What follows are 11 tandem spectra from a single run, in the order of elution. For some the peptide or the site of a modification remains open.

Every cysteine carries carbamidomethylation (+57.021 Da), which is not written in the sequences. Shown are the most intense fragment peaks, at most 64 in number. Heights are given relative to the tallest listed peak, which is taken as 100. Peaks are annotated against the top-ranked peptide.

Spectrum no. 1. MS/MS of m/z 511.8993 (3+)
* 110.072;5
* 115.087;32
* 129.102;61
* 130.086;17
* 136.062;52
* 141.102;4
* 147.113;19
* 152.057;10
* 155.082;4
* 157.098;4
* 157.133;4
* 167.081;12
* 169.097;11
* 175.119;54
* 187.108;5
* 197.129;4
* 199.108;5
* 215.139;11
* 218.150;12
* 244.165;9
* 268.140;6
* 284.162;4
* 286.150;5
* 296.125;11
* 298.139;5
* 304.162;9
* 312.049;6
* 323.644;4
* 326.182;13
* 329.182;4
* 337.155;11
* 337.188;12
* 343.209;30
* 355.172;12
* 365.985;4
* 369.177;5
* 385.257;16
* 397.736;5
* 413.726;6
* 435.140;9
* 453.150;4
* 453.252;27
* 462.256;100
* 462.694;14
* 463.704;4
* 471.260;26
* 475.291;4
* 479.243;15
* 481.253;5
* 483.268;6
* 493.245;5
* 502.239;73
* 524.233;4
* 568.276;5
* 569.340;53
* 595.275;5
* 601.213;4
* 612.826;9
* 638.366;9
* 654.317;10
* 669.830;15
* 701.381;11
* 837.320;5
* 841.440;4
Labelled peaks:
y(1)-H2O	129.102
y(1)-NH3	130.086
y(1)	147.113
y(2)	218.150
y(3)-H2O	329.182
y(4)	475.291
precursor-H3PO4 3+	479.243
b(5)	524.233
b(6)	595.275
y(13)-H3PO4 2+	669.830
y(6)	701.381
y(8)-H3PO4	841.440
Top hit: PPAEEAAS(ph)PEKEAK (0.90)
Neutral mass: 1532.676 Da

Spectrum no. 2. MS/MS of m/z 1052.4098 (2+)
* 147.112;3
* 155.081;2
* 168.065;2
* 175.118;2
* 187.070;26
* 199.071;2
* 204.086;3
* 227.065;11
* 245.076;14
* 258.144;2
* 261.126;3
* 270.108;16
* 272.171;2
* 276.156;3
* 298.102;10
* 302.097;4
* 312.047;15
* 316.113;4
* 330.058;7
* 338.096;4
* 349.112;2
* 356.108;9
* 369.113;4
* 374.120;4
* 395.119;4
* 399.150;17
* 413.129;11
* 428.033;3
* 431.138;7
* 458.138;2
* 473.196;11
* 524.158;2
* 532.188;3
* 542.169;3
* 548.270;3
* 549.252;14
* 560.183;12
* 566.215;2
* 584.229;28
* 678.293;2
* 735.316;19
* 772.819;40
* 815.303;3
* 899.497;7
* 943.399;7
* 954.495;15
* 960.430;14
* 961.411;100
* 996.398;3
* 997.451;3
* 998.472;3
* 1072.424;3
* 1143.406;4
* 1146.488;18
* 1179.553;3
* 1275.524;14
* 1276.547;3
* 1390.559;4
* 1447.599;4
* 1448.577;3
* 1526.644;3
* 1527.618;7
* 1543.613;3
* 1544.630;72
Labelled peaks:
y(1)	147.112
int PG	155.081
int EG	187.070
b(2)-H2O	227.065
b(2)	245.076
y(2)-H2O	258.144
int PGD	270.108
y(2)	276.156
int EGE-H2O	298.102
int DEG	302.097
int EGE	316.113
b(3)-H2O	356.108
b(3)	374.120
int EPGD	399.150
b(4)-H2O	413.129
b(4)	431.138
a(5)	532.188
b(5)-H2O	542.169
y(5)	549.252
b(5)	560.183
int PGDEGQ	584.229
y(6)	678.293
y(7)	735.316
y(15) 2+	772.819
y(9)-H2O	943.399
y(9)	961.411
b(11)	1143.406
y(11)	1146.488
y(12)	1275.524
y(13)	1390.559
y(15)-NH3	1527.618
y(15)	1544.630
Top hit: EDEGEPGDEGQPEGEGSQ(deam)EK (0.95)
From protein: Transcription elongation factor A like 5 (TCEAL5, F6XD25)
Location: 55-74
Neutral mass: 2102.805 Da

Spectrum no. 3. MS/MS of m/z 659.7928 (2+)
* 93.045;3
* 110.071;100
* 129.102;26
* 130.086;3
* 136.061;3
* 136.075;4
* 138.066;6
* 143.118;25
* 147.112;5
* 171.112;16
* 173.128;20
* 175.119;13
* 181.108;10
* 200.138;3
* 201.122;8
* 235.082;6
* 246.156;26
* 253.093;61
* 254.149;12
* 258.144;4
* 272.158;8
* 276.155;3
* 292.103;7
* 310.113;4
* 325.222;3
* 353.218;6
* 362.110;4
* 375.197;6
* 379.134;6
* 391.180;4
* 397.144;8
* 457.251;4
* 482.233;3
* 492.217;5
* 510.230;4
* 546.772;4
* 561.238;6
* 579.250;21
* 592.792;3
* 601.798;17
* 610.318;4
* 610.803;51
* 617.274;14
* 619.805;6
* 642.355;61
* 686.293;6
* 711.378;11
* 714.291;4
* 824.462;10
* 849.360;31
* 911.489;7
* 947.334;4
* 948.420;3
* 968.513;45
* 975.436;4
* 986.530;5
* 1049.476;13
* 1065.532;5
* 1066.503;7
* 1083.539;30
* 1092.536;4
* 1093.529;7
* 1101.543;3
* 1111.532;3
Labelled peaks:
y(1)-H2O	129.102
y(1)-NH3	130.086
immonium Y	136.075
a(2)	143.118
y(1)	147.112
b(2)	171.112
b(3)-H2O	254.149
y(2)-H2O	258.144
b(3)	272.158
y(2)	276.155
b(4)-H2O	353.218
y(3)	391.180
y(5)	617.274
y(6)-H3PO4	686.293
y(7)-H3PO4	849.360
y(7)	947.334
y(8)-H3PO4	948.420
y(9)-H3PO4	1049.476
Top hit: AVTVYS(ph)PEDEK with an M+1 precursor (0.98)
From protein: KIAA0513 (KIAA0513, F7HN29)
Location: 274-284
Neutral mass: 1317.571 Da (M+1 peak)

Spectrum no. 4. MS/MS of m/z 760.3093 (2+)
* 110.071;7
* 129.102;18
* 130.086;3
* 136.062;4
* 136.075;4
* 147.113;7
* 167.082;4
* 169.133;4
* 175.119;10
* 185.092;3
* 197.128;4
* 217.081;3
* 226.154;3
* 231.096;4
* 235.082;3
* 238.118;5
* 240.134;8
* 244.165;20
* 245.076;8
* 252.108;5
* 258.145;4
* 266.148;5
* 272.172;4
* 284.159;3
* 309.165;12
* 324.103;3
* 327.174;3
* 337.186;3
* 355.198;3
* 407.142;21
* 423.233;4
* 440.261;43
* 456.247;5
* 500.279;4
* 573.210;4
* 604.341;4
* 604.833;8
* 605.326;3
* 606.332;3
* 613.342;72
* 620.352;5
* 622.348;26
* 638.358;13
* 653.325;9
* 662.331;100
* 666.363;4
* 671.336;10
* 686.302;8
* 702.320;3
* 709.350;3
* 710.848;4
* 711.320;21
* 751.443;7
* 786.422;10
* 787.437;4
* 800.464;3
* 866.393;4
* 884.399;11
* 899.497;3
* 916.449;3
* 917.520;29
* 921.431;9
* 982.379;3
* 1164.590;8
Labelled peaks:
y(1)	175.119
int PPA	266.148
b(2)	324.103
b(3)-H3PO4	407.142
y(4)-NH3	423.233
y(4)	440.261
y(6)-H2O	620.352
y(6)	638.358
precursor-H3PO4 2+	711.320
y(7)	751.443
y(9)-H3PO4	917.520
b(8)-H3PO4	982.379
Top hit: S(ph)RT(ph)PS(ph)LPTPPAR (0.98)
From protein: Microtubule-associated protein tau (MAPT, P57786)
Location: 228-239
Neutral mass: 1518.604 Da

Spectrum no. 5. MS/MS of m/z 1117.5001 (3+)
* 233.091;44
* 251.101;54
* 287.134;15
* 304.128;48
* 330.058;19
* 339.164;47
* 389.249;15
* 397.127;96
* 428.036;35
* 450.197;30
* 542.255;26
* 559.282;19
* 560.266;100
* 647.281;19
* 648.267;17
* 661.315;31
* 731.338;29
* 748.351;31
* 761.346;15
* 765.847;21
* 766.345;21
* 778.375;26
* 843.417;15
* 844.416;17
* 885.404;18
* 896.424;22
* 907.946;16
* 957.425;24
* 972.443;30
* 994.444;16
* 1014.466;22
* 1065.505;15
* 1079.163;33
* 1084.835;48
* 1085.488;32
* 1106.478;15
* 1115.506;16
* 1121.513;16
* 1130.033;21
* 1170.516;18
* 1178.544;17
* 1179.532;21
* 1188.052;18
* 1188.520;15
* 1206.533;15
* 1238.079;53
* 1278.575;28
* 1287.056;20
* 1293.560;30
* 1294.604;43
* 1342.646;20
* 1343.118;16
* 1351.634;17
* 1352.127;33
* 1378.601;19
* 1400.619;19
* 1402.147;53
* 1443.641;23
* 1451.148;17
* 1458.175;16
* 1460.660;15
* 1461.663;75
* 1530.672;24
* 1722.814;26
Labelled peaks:
b(2)-H2O	233.091
b(2)	251.101
int SAQ	287.134
b(3)-H2O	304.128
b(4)	450.197
y(6)-H2O	542.255
y(6)	560.266
y(13) 2+	647.281
b(6)-NH3	648.267
y(7)	661.315
y(15) 2+	731.338
y(8)	748.351
b(7)-NH3	761.346
y(16)-H3PO4 2+	765.847
y(16)-H3PO4 2+ M+1	766.345
b(7)	778.375
y(9)	885.404
b(16)-H3PO4 2+	896.424
y(18)-H3PO4 2+	907.946
y(10)	972.443
b(9)	994.444
y(21)-H3PO4 2+	1065.505
precursor-H3PO4 3+	1084.835
b(10)-NH3	1106.478
y(22)-H3PO4 2+	1130.033
y(22)-NH3 2+	1170.516
y(12)-H2O	1188.520
y(12)	1206.533
y(24)-H3PO4 2+	1238.079
y(24) 2+	1287.056
y(13)	1293.560
y(25)-H3PO4 2+	1294.604
y(26)-H3PO4 2+	1351.634
y(26)-H3PO4 2+ M+1	1352.127
y(26) 2+	1400.619
y(27)-H3PO4 2+	1402.147
y(15)-H2O	1443.641
y(27) 2+	1451.148
y(15)	1461.663
y(16)-H3PO4	1530.672
b(15)	1722.814
Top hit: YSAQTNITDESLDRKS(ph)PASSFSHSTPSGN(deam)GK (0.90)
Neutral mass: 3349.478 Da

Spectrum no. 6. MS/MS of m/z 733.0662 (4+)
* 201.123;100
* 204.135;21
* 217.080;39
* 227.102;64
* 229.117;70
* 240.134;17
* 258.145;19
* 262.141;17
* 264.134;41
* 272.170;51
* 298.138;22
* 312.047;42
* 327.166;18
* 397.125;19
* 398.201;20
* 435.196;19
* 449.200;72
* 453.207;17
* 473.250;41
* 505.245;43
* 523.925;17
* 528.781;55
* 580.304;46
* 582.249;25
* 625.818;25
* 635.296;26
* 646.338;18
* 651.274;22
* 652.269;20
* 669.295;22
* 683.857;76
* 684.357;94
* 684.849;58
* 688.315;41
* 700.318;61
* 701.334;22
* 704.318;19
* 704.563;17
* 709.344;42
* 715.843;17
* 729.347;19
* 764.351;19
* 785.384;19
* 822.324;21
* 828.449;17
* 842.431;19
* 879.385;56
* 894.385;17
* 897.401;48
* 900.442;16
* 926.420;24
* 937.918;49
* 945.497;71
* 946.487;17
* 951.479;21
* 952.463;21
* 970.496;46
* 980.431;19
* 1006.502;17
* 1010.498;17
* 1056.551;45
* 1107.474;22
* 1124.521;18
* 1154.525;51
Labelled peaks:
y(2)	204.135
b(2)	217.080
b(3)-H2O	298.138
b(4)-H2O	435.196
b(8) 2+	449.200
b(4)	453.207
y(9) 2+	505.245
y(5)	580.304
b(5)	582.249
b(6)-H2O	651.274
b(6)	669.295
y(6)	709.344
b(7)-H2O	764.351
b(8)-H2O	879.385
b(8)	897.401
y(16) 2+	926.420
y(8)	952.463
b(9)-H3PO4	980.431
y(10)-NH3	1107.474
y(10)	1124.521
Top hit: ESVHESIDT(ph)M(ox)SPMHKN(deam)GDKEFQTGK (0.75); alternatively ESVHESIDTM(ox)S(ph)PMHKNGDKEFQTGK with an M+1 precursor (0.15)
Neutral mass: 2928.236 Da

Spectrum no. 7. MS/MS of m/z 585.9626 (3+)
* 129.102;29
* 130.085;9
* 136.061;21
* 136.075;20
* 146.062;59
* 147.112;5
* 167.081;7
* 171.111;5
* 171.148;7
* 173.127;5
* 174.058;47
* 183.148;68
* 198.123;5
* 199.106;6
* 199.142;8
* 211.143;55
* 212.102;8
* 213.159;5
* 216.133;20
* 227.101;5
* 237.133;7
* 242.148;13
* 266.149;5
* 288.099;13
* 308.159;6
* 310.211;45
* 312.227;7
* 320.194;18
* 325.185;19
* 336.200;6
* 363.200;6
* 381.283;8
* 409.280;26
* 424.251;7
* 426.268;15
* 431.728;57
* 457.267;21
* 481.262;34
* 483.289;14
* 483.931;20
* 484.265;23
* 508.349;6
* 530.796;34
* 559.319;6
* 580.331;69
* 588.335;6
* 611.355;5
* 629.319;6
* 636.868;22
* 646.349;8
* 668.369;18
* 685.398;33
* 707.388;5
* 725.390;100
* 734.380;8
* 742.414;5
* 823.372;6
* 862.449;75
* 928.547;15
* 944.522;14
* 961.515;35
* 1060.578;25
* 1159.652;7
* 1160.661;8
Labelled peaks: no ion series assigned
Top hit: no confident match
Neutral mass: 1754.866 Da

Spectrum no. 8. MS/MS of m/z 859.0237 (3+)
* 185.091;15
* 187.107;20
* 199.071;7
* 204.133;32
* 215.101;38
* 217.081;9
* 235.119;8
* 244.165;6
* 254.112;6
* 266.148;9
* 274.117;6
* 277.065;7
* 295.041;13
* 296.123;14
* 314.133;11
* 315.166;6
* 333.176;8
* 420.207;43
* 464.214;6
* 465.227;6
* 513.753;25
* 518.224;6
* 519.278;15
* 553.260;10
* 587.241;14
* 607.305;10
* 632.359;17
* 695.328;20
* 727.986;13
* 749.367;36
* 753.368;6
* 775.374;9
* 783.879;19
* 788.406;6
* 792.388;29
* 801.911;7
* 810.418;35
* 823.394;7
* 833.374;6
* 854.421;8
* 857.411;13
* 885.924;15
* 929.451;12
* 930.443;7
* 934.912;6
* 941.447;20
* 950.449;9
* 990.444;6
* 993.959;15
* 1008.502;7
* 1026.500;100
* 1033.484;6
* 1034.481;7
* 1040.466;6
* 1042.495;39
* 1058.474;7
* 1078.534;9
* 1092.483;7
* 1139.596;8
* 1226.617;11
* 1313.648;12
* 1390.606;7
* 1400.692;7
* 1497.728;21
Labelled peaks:
b(2)-NH3	199.071
y(4)	553.260
y(6)	753.368
y(7)	854.421
y(8)	941.447
y(17) 2+	990.444
y(9)	1042.495
Top hit: QSS(ph)PDQVS(ph)PVSEMTSTSLYQDK with an M+1 precursor (0.40); alternatively QSSPDQVS(ph)PVS(ph)EMTSTSLYQDK with an M+1 precursor (0.05)
Neutral mass: 2574.049 Da (M+1 peak)

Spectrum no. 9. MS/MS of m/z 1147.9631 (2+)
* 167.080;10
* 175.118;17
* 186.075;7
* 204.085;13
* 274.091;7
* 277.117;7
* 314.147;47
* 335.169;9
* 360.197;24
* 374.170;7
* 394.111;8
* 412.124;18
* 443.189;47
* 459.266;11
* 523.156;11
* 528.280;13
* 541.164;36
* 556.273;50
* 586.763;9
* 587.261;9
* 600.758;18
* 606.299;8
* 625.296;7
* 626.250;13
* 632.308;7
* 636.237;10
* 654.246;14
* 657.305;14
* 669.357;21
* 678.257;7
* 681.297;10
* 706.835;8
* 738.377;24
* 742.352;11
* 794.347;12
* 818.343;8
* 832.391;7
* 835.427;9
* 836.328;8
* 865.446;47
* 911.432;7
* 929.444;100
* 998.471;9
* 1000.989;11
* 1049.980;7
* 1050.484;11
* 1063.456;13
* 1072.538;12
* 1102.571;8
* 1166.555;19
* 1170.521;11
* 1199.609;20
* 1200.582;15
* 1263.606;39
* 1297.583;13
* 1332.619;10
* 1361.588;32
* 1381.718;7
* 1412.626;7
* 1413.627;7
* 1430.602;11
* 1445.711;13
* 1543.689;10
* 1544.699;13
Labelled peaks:
b(2)-H3PO4	167.080
y(1)	175.118
int FE	277.117
b(3)-H3PO4	314.147
y(3)	360.197
int PFE	374.170
b(3)-H2O	394.111
b(3)	412.124
b(4)-H3PO4	443.189
y(4)	459.266
b(4)-H2O	523.156
b(4)	541.164
b(5)-H3PO4	556.273
y(5)	606.299
a(5)	626.250
y(12)-H3PO4 2+	632.308
b(5)-H2O	636.237
b(5)	654.246
b(6)-H3PO4	669.357
y(12) 2+	681.297
y(7)	832.391
y(8)-CH4SO	865.446
y(8)-H2O	911.432
y(8)	929.444
y(9)-H3PO4	998.471
y(11)-H3PO4	1166.555
y(12)-H3PO4	1263.606
y(12)-CH4SO	1297.583
y(12)	1361.588
y(13)-H3PO4	1430.602
y(14)-H3PO4	1543.689
y(14)-H3PO4 M+1	1544.699
Top hit: S(ph)PFEIIS(ph)PPAS(ph)PPEM(ox)VGQR (0.95)
Neutral mass: 2293.912 Da

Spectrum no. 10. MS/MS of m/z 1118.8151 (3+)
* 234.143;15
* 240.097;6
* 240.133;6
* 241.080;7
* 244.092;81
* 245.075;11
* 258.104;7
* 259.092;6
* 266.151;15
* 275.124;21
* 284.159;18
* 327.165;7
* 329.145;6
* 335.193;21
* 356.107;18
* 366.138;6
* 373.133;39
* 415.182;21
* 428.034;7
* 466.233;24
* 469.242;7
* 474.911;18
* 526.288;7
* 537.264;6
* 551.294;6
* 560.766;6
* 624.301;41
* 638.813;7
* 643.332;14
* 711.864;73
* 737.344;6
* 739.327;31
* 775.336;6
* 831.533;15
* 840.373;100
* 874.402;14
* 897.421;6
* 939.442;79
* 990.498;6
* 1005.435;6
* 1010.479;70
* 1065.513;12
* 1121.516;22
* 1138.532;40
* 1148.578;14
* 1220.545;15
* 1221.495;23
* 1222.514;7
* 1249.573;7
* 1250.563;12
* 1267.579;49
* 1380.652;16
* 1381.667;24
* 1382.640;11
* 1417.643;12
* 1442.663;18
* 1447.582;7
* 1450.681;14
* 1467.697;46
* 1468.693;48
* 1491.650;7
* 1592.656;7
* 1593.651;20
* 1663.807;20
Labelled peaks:
y(2)	234.143
b(2)	244.092
int Q(deam)D	245.075
int PVS-H2O	266.151
int PVS	284.159
int EQA	329.145
y(3)	335.193
b(3)-NH3	356.107
b(3)	373.133
y(4)	466.233
int PVSLE	526.288
y(5)	537.264
y(11)-H2O 2+	560.766
y(6)	624.301
y(7)	739.327
y(8)	840.373
y(17)-NH3 2+	897.421
y(9)	939.442
y(10)	1010.479
y(11)-NH3	1121.516
y(11)	1138.532
y(12)-H2O	1249.573
y(12)-NH3	1250.563
y(12)	1267.579
y(13)	1380.652
y(13) M+1	1381.667
y(27)-H3PO4 2+	1442.663
y(14)-NH3	1450.681
y(14)	1467.697
y(14) M+1	1468.693
y(27) 2+	1491.650
b(14)-H3PO4	1593.651
y(16)	1663.807
Top hit: DQEPTT(ph)DMSKQ(deam)DSFPVSLEQAVTDSAMTSK (0.25); alternatively DQEPTTDMS(ph)KQDSFPVSLEQAVTDSAMTSK with an M+1 precursor (0.20); alternatively DQEPTTDMSKQDS(ph)FPVSLEQAVTDSAMTSK with an M+1 precursor (0.20); alternatively DQEPTT(ph)DMSKQDSFPVSLEQAVTDSAMTSK with an M+1 precursor (0.15)
Neutral mass: 3353.423 Da

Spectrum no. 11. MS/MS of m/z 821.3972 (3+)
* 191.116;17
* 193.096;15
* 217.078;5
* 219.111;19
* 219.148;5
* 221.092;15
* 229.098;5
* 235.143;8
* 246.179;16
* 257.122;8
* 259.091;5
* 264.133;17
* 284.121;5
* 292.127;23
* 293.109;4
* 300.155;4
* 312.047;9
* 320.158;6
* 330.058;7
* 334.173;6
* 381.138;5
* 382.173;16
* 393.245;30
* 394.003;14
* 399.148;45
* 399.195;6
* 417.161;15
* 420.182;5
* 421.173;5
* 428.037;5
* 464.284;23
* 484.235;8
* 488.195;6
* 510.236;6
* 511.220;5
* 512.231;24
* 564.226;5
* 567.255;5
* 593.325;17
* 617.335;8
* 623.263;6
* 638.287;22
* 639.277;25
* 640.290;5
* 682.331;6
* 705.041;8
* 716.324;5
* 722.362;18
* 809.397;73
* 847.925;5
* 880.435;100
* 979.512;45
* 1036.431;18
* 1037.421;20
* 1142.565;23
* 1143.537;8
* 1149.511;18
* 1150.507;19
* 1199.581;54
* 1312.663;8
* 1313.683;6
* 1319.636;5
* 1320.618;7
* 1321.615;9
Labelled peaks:
a(2)	191.116
int GY-CO	193.096
int SE	217.078
b(2)	219.111
int GY	221.092
y(2)	246.179
int QQ	257.122
int EE	259.091
int YQ-CO	264.133
int PDA	284.121
int YQ	292.127
int ADI	300.155
int GYV	320.158
int IGY	334.173
b(3)	382.173
y(3)	393.245
int PDAD	399.148
int ASEE	417.161
int YQQ	420.182
y(4)	464.284
b(4)	510.236
int PDADI	512.231
int FYQQ	567.255
y(5)	593.325
b(5)	638.287
y(6)	722.362
y(7)	809.397
y(8)	880.435
b(9)	1036.431
y(10)	1142.565
b(10)	1149.511
b(10) M+1	1150.507
y(11)	1199.581
y(12)	1312.663
Top hit: AFYQQPDADIIGYVASEEAFVK with an M+1 precursor (0.85)
Neutral mass: 2461.170 Da (M+1 peak)

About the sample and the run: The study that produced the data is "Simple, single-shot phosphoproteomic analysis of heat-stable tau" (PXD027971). Organisms in this study: Macaca mulatta and Rattus norvegicus. Experimental condition: material: dorsolateral prefrontal cortex; time: 25.3 years of age; age group: aged; extract: heat-stable fraction, TiO2 phosphopeptide enrichment. The protease here was trypsin. The peptides were measured on Q Exactive.